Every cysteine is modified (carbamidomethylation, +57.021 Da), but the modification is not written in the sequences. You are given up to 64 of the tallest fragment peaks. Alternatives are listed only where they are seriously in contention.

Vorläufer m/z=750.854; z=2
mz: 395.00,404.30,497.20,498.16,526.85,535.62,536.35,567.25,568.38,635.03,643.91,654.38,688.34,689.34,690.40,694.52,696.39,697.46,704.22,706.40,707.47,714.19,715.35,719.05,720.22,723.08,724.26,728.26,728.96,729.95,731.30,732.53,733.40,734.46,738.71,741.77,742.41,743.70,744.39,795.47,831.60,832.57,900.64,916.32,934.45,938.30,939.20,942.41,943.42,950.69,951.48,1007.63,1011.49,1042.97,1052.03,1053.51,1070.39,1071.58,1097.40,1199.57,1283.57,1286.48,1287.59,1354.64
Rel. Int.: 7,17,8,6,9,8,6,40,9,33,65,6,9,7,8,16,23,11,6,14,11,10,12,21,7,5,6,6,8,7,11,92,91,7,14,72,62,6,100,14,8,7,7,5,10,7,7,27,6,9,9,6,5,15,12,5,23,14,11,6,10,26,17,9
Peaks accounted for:
404.30: y3
526.85: y8-H2O(2+)
567.25: y4
568.38: y4+i
635.03: y10-H2O(2+)
643.91: y10(2+)
688.34: b6-H2O
694.52: y11(2+)
696.39: y5
697.46: y5+i
706.40: b6
741.77: precursor-H2O(2+)
795.47: y6
916.32: b8-H2O
934.45: b8
942.41: y7
943.42: y7+i
1053.51: y8-NH3
1070.39: y8
1071.58: y8+i
1097.40: b9
1199.57: y9
1283.57: b10
1286.48: y10
1287.59: y10+i
1354.64: b11
Candidates, best first:
1) LTSEQM[Oxidation]VEYWAK	very high, 99%
Modifications: oxidation on M6
Elemental formula: C67H101N15O22S
Matched intensity: 44%
Backbone bonds with an ion: 11 of 11
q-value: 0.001
Protein: Enolase (eno, O51312)
Taxon: Borreliella burgdorferi
Neutral mass: 1499.693 Da

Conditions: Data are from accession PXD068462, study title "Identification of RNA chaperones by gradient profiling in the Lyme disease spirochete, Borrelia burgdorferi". The specimen is from Borreliella burgdorferi. Sample details: run type: fraction series; strain: B31-5A4; material: cell lysate; medium: BSK-II medium; extract: glycerol gradient 10-40% fraction; fraction: fraction 5. The proteins underwent trypsin digestion. Instrument = LTQ Orbitrap Velos; fragmentation = CID. Fragment masses are of low resolution, good to about 0.5 m/z.